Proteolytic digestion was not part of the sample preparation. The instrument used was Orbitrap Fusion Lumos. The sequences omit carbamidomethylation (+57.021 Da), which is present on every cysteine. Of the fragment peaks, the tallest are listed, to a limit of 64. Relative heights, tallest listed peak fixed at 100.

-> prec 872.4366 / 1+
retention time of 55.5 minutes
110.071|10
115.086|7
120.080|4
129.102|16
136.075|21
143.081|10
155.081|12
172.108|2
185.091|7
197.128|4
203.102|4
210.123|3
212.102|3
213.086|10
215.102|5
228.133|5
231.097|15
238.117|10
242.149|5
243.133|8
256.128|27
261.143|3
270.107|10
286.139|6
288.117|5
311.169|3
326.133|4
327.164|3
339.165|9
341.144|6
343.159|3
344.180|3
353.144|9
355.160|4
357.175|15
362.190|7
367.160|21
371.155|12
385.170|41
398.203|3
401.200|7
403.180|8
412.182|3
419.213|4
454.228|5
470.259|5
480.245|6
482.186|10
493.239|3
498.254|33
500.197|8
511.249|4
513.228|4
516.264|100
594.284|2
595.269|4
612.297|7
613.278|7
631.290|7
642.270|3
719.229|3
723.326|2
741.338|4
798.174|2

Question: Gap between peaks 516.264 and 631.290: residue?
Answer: Gap of 115.026 observed, consistent with residue mass 115.027 for aspartate (D).

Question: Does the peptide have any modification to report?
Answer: None.

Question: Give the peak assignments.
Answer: 261.143: y2, 362.190: y3, 419.213: y4, 516.264: y5, 631.290: y6, 143.081: b2, 242.149: b3, 357.175: b4, 454.228: b5, 511.249: b6, 612.297: b7, 741.338: b8, 243.133: y2-H2O, 344.180: y3-H2O, 401.200: y4-H2O, 498.254: y5-H2O, 613.278: y6-H2O, 339.165: b4-H2O, 493.239: b6-H2O, 594.284: b7-H2O, 723.326: b8-H2O, 115.086: a2, 155.081: int. PG, 185.091: int. DP-CO, 203.102: int. TE-CO, 213.086: int. DP, 215.102: int. VD, 231.097: int. TE, 238.117: int. PGT-H2O, 256.128: int. PGT, 270.107: int. DPG, 286.139: int. AVD, 288.117: int. GTE, 371.155: int. DPGT, 385.170: int. PGTE

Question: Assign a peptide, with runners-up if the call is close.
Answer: AAVDPGTEL
Confidence: confident, 99%

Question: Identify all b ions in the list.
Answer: b2, b3, b4, b5, b6, b7 and b8.